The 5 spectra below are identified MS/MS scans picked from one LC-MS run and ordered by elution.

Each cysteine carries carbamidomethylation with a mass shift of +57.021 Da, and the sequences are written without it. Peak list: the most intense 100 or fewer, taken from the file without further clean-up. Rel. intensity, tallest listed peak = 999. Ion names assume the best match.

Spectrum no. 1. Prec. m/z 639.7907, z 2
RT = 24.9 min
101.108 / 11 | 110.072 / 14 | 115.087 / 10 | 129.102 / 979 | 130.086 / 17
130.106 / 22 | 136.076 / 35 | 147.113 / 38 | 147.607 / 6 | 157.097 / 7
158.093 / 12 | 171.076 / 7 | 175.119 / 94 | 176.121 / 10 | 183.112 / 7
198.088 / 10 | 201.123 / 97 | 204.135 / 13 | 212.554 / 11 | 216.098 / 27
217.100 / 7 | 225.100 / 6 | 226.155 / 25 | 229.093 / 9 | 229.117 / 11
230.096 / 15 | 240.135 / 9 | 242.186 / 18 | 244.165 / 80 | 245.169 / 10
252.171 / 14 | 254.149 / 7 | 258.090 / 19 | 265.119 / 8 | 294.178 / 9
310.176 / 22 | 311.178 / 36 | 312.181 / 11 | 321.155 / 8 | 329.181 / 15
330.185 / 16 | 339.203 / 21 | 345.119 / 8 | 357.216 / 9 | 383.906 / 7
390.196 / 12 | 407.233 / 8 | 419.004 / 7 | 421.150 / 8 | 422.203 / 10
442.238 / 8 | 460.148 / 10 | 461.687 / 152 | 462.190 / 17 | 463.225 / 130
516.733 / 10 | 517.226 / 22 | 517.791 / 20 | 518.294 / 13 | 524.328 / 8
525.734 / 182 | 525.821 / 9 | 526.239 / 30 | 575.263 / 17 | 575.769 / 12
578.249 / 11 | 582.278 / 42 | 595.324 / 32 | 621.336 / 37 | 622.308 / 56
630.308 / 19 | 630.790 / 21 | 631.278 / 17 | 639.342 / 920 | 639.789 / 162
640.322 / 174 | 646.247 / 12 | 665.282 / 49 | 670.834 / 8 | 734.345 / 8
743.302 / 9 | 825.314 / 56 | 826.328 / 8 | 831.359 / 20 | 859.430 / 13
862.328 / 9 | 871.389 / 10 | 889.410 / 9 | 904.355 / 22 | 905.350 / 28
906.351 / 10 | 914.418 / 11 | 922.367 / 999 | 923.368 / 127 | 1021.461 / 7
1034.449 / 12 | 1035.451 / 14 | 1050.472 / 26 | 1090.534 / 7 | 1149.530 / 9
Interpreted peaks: y1 +R = 175.119; y5 = 463.225; y6 +D = 578.249; y7 +S = 665.282; y8 +C = 825.314; y9 +P = 922.367; y9 2+ = 461.687; y10 +K = 1050.472; y10 2+ = 525.734; y11 2+ +L = 582.278; b2 +DL = 229.117; b3 +K = 357.216; y1-NH3 = 158.093; y9-H2O = 904.355; y9-NH3 = 905.350; y10-H2O 2+ = 516.733; y10-NH3 2+ = 517.226; b3-H2O = 339.203; a2 = 201.123; parent-H2O 2+ = 630.790; parent-NH3 2+ = 631.278; parent 2+ = 639.789; internal KP = 226.155; internal PC-CO = 230.096; internal LK = 242.186; internal PC = 258.090; internal PCS = 345.119; internal PCSD = 460.148; imm K = 101.108; y1 M+1 = 176.121; y9 2+ M+1 = 462.190; y10 2+ M+1 = 526.239; y9-NH3 M+1 = 906.351; y9 M+1 = 923.368
First choice: DLKPCSDGSGSR - near certain, 99%
Monoisotopic mass: 1277.5670 Da

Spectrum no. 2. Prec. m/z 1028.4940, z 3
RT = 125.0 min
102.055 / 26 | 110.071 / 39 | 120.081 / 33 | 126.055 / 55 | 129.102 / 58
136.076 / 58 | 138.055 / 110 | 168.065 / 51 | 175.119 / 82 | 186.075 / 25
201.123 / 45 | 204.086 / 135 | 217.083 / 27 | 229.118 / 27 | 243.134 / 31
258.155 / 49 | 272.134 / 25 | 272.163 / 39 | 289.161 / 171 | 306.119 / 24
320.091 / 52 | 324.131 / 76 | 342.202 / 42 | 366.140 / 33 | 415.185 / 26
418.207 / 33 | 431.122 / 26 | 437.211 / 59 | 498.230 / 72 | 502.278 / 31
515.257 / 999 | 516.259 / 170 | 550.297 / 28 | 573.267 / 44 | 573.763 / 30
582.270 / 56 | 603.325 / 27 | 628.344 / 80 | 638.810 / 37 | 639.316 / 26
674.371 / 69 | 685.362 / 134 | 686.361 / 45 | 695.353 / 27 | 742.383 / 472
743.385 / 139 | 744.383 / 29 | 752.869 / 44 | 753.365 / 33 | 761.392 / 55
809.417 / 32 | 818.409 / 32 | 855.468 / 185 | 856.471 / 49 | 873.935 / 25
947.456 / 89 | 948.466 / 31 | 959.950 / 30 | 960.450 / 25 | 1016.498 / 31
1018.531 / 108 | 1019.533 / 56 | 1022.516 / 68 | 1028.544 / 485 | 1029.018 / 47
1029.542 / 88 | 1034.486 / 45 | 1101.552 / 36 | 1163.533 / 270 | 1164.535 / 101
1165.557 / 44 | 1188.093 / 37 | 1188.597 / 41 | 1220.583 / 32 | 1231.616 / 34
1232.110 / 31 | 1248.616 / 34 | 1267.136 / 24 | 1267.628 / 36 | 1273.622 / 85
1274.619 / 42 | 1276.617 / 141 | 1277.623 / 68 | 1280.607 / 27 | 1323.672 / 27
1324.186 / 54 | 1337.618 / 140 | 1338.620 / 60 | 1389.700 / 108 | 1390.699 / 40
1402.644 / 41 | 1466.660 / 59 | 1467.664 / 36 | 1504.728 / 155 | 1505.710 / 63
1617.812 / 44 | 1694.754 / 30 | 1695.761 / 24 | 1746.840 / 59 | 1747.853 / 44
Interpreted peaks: y1 +R = 175.119; y2 +N = 289.161; y3 +E = 418.207; y4 +P = 515.257; y5 +L = 628.344; y6 +G = 685.362; y7 +G = 742.383; y8 +L = 855.468; y9 +Y = 1018.531; y10 +M[+15.9949] = 1165.557; y11 +D = 1280.607; y12 +G = 1337.618; y13 +E = 1466.660; y15 +DL = 1694.754; b2 +RT = 258.155; b4 +PF = 502.278; b5 +T = 603.325; b6 +A = 674.371; b7 +S = 761.392; b8 +G = 818.409; b9 +E = 947.456; b10 +S = 1034.486; b11 +E = 1163.533; b11 2+ = 582.270; b12 +I = 1276.617; b12 2+ = 638.810; b13 +L = 1389.700; b13 2+ = 695.353; b14 +D = 1504.728; b14 2+ = 752.869; b15 +L = 1617.812; b15 2+ = 809.417; b16 +E = 1746.840; b16 2+ = 873.935; b18 2+ +GD = 959.950; y2-NH3 = 272.134; y4-NH3 = 498.230; y12-CH4SO = 1273.622; b11-H2O 2+ = 573.267; a12 = 1248.616; internal LD-CO = 201.123; internal ES = 217.083; internal LD = 229.118; internal EI = 243.134; internal GDM[+15.9949] = 320.091; internal ILD = 342.202; internal DLEG = 415.185; imm E = 102.055; imm F = 120.081; imm Y = 136.076; y4 M+1 = 516.259; b12 2+ M+1 = 639.316; y6 M+1 = 686.361; y7 M+1 = 743.385; y7 M+2 = 744.383; b14 2+ M+1 = 753.365; y8 M+1 = 856.471; b9 M+1 = 948.466; b18 2+ M+1 = 960.450; y9 M+1 = 1019.533; b11 M+1 = 1164.535; y12-CH4SO M+1 = 1274.619; b12 M+1 = 1277.623; y12 M+1 = 1338.620; b13 M+1 = 1390.699; y13 M+1 = 1467.664; y15 M+1 = 1695.761; b16 M+1 = 1747.853
First choice: RTPFTASGESEILDLEGDM[+15.9949]YLGGLPENR - near certain, 99%
Monoisotopic mass: 3082.4553 Da

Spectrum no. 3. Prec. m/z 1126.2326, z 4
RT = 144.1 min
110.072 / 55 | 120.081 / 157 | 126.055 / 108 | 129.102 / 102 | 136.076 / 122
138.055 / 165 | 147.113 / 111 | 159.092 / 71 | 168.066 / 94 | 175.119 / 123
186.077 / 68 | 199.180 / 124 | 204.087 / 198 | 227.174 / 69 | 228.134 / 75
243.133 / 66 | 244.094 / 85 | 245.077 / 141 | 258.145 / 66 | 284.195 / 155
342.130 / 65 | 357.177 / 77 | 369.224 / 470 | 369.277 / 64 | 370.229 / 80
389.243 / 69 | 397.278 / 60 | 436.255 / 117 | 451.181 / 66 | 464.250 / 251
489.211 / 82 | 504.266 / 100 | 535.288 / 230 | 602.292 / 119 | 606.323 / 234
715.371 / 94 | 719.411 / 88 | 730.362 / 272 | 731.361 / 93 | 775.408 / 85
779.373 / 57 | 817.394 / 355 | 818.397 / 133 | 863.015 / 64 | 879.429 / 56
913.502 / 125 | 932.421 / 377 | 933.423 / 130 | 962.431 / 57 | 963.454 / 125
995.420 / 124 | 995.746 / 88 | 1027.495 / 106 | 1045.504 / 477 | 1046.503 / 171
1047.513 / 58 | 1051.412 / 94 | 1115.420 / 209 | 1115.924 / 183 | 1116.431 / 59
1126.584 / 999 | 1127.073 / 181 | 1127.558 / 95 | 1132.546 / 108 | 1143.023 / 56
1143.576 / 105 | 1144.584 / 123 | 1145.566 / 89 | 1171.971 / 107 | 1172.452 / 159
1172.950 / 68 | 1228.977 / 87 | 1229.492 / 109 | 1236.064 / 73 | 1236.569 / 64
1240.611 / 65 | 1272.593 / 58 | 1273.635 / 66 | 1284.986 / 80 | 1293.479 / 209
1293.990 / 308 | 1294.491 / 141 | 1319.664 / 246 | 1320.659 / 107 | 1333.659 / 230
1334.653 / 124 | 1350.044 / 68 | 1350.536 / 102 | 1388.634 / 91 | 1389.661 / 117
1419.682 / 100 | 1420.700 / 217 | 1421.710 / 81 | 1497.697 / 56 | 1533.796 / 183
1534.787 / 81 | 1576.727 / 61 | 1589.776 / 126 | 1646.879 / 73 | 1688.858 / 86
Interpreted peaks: y1 +K = 147.113; y3 +LE = 389.243; y4 +D = 504.266; y6 +PE = 730.362; y7 +S = 817.394; y8 +D = 932.421; y9 +L = 1045.504; y10 +V = 1144.584; y11 +E = 1273.635; y12 +D = 1388.634; y14 +GM = 1576.727; b18 2+ = 1115.420; b19 2+ +L = 1171.971; b20 2+ +N = 1228.977; b22 2+ +EI = 1350.044; y1-H2O = 129.102; y2-H2O = 258.145; y6-NH3 2+ = 357.177; y9-H2O = 1027.495; b21-NH3 2+ = 1284.986; internal PED = 342.130; imm H = 110.072; imm F = 120.081; imm Y = 136.076; imm W = 159.092; y6 M+1 = 731.361; y7 M+1 = 818.397; y8 M+1 = 933.423; y9 M+1 = 1046.503; y9 M+2 = 1047.513; b18 2+ M+1 = 1115.924; b18 2+ M+2 = 1116.431; b22 2+ M+1 = 1350.536
First choice: SENGDSWKEHFCDYTEDELNEILNGMDEVLDSPEDLEK - very likely, 90%
Monoisotopic mass: 4500.9010 Da

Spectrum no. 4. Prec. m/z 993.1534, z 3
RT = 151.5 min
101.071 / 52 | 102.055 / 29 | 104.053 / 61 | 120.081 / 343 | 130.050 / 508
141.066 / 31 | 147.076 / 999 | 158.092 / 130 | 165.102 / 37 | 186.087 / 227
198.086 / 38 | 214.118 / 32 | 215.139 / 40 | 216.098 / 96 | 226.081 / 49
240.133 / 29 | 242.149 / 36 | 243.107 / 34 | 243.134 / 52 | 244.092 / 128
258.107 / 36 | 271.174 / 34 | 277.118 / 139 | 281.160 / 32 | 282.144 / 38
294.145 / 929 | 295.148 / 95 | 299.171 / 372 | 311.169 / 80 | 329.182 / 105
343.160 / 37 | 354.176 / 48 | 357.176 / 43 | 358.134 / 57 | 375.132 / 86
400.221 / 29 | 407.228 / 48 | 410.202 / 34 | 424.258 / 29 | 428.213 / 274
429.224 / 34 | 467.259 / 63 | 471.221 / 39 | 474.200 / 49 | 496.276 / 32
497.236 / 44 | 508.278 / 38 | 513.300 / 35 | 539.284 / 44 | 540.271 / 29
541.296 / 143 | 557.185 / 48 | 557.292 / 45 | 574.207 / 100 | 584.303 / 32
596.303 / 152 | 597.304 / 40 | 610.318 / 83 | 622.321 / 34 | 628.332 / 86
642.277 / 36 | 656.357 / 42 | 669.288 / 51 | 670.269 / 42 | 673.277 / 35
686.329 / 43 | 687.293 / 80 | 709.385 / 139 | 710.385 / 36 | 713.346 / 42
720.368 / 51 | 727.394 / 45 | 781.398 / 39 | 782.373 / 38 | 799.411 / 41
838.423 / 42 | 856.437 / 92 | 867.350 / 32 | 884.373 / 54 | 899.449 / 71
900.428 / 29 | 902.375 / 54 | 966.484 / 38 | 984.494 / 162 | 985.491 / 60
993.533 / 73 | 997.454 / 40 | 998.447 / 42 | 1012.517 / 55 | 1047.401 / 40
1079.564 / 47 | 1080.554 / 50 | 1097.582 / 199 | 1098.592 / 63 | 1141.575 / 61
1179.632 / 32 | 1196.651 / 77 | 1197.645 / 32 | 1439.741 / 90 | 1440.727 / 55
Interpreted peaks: y1 +Q = 147.076; y2 +F = 294.145; y3 +L = 407.228; y4 +T = 508.278; y5 +N = 622.321; b2 +NA = 186.087; b3 +I = 299.171; b4 +E = 428.213; b5 +L = 541.296; b6 +S = 628.332; b7 +V = 727.394; b8 +E = 856.437; b9 +Q = 984.494; b10 +L = 1097.582; b11 +V = 1196.651; b13 +NE = 1439.741; y1-NH3 = 130.050; y2-NH3 = 277.118; b3-H2O = 281.160; b3-NH3 = 282.144; b4-H2O = 410.202; b6-H2O = 610.318; b7-H2O = 709.385; b8-H2O = 838.423; b9-H2O = 966.484; b10-H2O = 1079.564; b10-NH3 = 1080.554; b11-NH3 = 1179.632; a2 = 158.092; a3 = 271.174; a4 = 400.221; a5 = 513.300; internal NT-H2O = 198.086; internal VN = 214.118; internal TL = 215.139; internal NT = 216.098; internal NE-H2O = 226.081; internal QL = 242.149; internal NQ = 243.107; internal IE = 243.134; internal NE = 244.092; internal EQ = 258.107; internal INT-H2O = 311.169; internal INT = 329.182; internal VNE = 343.160; internal VEQ = 357.176; internal DNQ = 358.134; internal NEM = 375.132; internal DNQI = 471.221; internal VNEM = 474.200; imm Q = 101.071; imm E = 102.055; imm M = 104.053; imm F = 120.081; y2 M+1 = 295.148; b7-H2O M+1 = 710.385; b9 M+1 = 985.491; b10 M+1 = 1098.592; b11 M+1 = 1197.645
First choice: NAIELSVEQLVNEMVSEDNQINTLFQ - near certain, 99%
Monoisotopic mass: 2976.4386 Da

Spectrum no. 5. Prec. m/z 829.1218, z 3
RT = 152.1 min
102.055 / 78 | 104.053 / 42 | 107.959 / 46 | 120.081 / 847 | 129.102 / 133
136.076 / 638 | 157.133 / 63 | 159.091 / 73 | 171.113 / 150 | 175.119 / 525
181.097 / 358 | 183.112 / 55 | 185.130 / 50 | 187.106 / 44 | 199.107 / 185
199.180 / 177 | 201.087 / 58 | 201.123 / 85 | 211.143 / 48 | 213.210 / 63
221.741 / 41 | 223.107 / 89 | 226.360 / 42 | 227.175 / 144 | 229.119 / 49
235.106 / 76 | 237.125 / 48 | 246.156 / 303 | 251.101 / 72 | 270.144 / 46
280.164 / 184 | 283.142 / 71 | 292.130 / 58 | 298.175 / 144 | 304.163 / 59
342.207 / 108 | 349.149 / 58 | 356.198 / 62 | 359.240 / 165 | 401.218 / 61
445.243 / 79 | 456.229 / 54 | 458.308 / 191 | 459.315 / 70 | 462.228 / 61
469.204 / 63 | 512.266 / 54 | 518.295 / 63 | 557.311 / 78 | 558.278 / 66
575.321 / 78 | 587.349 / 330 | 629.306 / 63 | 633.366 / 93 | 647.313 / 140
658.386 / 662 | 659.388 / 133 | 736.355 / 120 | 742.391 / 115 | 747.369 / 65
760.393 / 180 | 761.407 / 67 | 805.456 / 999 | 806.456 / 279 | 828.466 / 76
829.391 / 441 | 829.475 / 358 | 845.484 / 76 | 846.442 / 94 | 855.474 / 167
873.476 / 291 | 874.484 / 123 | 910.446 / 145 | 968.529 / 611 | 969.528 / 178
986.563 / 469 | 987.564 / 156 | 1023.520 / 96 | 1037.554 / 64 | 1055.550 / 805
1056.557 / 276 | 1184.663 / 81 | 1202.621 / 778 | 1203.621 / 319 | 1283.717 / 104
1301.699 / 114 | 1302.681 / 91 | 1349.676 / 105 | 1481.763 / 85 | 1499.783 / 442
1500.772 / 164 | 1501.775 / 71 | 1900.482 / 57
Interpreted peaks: y1 +R = 175.119; y2 +A = 246.156; y3 +L = 359.240; y4 +V = 458.308; y5 +E = 587.349; y6 +A = 658.386; y7 +F = 805.456; y8 +Y = 968.529; y9 +S = 1055.550; y10 +F = 1202.621; y11 +V = 1301.699; y13 +PT = 1499.783; b2 +LL = 227.175; b5 +SGF = 518.295; b6 +G = 575.321; b10 = 873.476; b11 +I = 986.563; b13 +PT = 1184.663; y13-H2O = 1481.763; b6-H2O = 557.311; b10-H2O = 855.474; a2 = 199.180; a10 = 845.484; internal GI = 171.113; internal PT-H2O = 181.097; internal LS-H2O = 183.112; internal PT = 199.107; internal AE = 201.087; internal LS = 201.123; internal IP = 211.143; internal SY-CO = 223.107; internal EV = 229.119; internal FS = 235.106; internal SY = 251.101; internal PTV-H2O = 280.164; internal SGF = 292.130; internal PTV = 298.175; internal SGFG = 349.149; internal PTVF = 445.243; internal SYFA = 469.204; imm E = 102.055; imm F = 120.081; imm Y = 136.076; y4 M+1 = 459.315; y6 M+1 = 659.388; y7 M+1 = 806.456; b10 M+1 = 874.484; y8 M+1 = 969.528; b11 M+1 = 987.564; y9 M+1 = 1056.557; y10 M+1 = 1203.621
First choice: LLSGFGIGGAIPTVFSYFAEVLAR - near certain, 99%
Monoisotopic mass: 2484.3417 Da

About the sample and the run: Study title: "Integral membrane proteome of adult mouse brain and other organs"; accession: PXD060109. The analysed material came from Mus musculus. The enzyme used for digestion was trypsin.